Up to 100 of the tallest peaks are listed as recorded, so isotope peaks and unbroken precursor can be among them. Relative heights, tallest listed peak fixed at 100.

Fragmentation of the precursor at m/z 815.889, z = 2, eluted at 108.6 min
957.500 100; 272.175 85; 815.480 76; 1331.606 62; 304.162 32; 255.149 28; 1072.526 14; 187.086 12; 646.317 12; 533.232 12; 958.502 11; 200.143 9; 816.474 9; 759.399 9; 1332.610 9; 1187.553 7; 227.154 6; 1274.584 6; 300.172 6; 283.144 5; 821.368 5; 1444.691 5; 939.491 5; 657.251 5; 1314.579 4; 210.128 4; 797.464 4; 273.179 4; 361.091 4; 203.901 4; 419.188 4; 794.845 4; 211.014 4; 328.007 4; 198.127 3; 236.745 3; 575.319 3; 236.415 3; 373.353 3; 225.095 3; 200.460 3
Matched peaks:
  272.175 a2
  273.179 a2 M+1
  300.172 b2
  304.162 y2
  419.188 y3
  533.232 y4
  646.317 y5
  759.399 y6
  939.491 y8-H2O
  957.500 y8
  958.502 y8 M+1
  1072.526 y9
  1187.553 y10
  1274.584 y11
  1314.579 y12-NH3
  1331.606 y12
  1332.610 y12 M+1
  1444.691 y13
Interpretation: WIGSDDPTLINDER, 99%
Modifications: none
Explained intensity: 65%
Cleavages seen: 11 of 13
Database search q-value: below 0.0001
Measured neutral mass: 1629.763 Da

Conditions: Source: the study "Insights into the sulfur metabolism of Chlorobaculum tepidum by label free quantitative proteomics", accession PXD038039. Sample source (organism): Chlorobaculum tepidum TLS. The peptides result from digestion with trypsin. The data were collected using HCD fragmentation.